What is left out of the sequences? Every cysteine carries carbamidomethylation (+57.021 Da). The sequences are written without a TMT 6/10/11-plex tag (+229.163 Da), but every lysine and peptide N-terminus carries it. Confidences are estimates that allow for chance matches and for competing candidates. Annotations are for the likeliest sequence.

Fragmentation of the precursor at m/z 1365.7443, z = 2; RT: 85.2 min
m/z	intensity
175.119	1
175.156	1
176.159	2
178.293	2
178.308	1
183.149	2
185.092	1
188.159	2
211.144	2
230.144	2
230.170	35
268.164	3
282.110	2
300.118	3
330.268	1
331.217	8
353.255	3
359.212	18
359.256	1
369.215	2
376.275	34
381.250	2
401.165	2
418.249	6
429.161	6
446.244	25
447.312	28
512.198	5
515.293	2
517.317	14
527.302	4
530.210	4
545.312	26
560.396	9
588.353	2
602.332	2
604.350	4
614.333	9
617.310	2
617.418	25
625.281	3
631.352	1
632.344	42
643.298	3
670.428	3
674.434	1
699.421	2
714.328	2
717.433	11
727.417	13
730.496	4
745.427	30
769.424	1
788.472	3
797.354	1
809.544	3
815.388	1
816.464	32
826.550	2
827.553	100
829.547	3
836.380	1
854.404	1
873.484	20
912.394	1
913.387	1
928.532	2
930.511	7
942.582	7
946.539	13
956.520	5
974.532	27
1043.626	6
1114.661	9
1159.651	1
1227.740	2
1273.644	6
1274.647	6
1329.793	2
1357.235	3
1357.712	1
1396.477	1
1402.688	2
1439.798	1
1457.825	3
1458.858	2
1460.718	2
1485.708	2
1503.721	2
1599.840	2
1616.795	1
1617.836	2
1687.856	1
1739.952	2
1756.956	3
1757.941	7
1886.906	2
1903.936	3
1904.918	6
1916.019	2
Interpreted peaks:
y1 +K	376.275
y2 +A	447.312
y3 +L	560.396
y4 +G	617.418
y5 +L	730.496
y6 +P	827.553
y7 +D	942.582
y8 +T	1043.626
y9 +A	1114.661
y10 +L	1227.740
y12 +ET	1457.825
y15 +PSD	1756.956
b1 +E	359.212
b2 +S	446.244
b3 +V	545.312
b4 +S	632.344
b5 +L	745.427
b6 +A	816.464
b7 +G	873.484
b8 +T	974.532
b11 +PSD	1273.644
b12 +E	1402.688
b13 +T	1503.721
b15 +LA	1687.856
b17 +TD	1903.936
b3-H2O	527.302
b4-H2O	614.333
b5-H2O	727.417
b8-H2O	956.520
a1	331.217
a2	418.249
a3	517.317
a4	604.350
a5	717.433
a6	788.472
a8	946.539
p-NH3++	1357.235
internal-PL-CO	183.149
internal-PS	185.092
internal-PL	211.144
internal-PLG	268.164
internal-PSD-H2O	282.110
internal-PSD	300.118
internal-PLGL	381.250
internal-TPSD	401.165
internal-PSDE	429.161
internal-PSDET	530.210
tag ion	230.170
b11 13C	1274.647
Top candidate: ESVSLAGTPSDETLATDPLGLAK (0.99)
Formula: C113[13C]8H202N26[15N]2O42 | Theoretical neutral mass: 2729.4741 Da | Mass error: -0.0 ppm | Explained intensity: 85% | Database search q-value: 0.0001 | Observed mass: 2729.474 Da

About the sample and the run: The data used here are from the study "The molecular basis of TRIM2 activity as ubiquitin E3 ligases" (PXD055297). Species in the dataset: Homo sapiens and Mus musculus. Sample conditions: method: TMT isobaric labelling, high pH reversed-phase fractionation, nanoLC-MS/MS DDA; fraction: fraction 11. Proteins were proteolysed with trypsin. The technique used to fragment the peptides was HCD.